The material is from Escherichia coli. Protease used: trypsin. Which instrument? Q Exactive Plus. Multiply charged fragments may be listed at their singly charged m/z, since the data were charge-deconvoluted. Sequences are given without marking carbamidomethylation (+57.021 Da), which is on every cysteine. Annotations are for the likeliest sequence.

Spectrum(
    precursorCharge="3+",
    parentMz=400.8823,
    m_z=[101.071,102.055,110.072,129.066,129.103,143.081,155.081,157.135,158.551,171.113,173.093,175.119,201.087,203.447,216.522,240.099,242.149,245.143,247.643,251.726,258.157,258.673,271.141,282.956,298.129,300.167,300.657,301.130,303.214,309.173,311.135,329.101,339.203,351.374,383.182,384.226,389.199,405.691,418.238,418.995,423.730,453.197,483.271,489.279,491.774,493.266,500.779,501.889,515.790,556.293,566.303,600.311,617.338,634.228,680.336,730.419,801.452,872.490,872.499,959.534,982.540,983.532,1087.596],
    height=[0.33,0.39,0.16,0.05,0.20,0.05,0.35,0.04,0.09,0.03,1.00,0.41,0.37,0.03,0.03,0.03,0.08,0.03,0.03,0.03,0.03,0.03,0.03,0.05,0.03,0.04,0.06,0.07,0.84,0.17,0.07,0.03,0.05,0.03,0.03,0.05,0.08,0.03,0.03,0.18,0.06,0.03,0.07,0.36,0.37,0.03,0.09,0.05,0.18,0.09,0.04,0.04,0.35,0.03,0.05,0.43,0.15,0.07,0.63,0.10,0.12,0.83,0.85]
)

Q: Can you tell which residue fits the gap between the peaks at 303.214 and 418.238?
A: They sit 115.024 apart, and that matches aspartate (D) (residue mass 115.027).

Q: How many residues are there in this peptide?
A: 11 residues.

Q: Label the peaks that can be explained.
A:
y1 +R 175.119
y2 +K 303.214
y3 +D 418.238
y4 +A 489.279
y4^2 245.143
y5 +Q 617.338
y5^2 309.173
y6 +L 730.419
y7 +A 801.452
y8 +A 872.499
y9^2 +Q 500.779
b2 +AE 201.087
y5-NH3 600.311
y5-H2O^2 300.167
y5-NH3^2 300.657
y9-H2O 982.540
y9-NH3 983.532
y9-H2O^2 491.774
y10-H2O^2 556.293
b3-H2O 311.135
a2 173.093
int(AA) 143.081
int(LQ) 242.149
int(QAA) 271.141
int(QAAL) 384.226
Q immonium 101.071
E immonium 102.055

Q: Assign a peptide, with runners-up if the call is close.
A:
1) AEQAALQADKR (confidence 0.99)

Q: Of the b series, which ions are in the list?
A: b2.